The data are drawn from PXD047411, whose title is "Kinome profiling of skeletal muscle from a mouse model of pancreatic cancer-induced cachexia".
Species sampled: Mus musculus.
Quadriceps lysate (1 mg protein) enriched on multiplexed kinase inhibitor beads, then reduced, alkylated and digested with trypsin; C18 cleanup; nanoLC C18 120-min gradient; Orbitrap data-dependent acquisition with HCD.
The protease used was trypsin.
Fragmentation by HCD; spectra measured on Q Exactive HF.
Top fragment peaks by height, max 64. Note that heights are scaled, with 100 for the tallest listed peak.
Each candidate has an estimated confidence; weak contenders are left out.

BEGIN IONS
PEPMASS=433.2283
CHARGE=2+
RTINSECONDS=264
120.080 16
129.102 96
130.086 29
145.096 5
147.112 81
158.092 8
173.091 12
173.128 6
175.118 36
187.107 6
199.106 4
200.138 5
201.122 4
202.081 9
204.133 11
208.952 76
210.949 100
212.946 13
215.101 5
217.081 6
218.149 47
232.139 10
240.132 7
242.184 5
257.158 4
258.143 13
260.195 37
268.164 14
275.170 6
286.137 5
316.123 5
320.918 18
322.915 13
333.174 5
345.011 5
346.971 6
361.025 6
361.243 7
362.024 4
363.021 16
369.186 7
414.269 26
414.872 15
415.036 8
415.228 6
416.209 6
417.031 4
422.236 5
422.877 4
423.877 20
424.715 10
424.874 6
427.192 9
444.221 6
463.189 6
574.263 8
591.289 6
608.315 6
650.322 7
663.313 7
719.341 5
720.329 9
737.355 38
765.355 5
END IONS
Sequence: KSMPFQK
Probability: 0.90
Modified residues: none | Calculated monoisotopic mass: 864.4528 Da | Precursor error: -12.4 ppm | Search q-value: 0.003 | Precursor neutral mass: 864.442 Da | Residues whose order the peaks leave open: M3-P4
Fragment matches: 120.080: F immonium, 129.102: y1-H2O, 130.086: y1-NH3, 147.112: y1, 199.106: b2-NH3, 257.158: y2-H2O, 258.143: y2-NH3, 275.170: y2, 369.186: y6^2, 422.236: y3, 424.715: p-NH3^2, 427.192: b4-NH3, 444.221: b4, 574.263: b5-NH3, 591.289: b5, 650.322: y5, 719.341: b6, 720.329: y6-NH3, 737.355: y6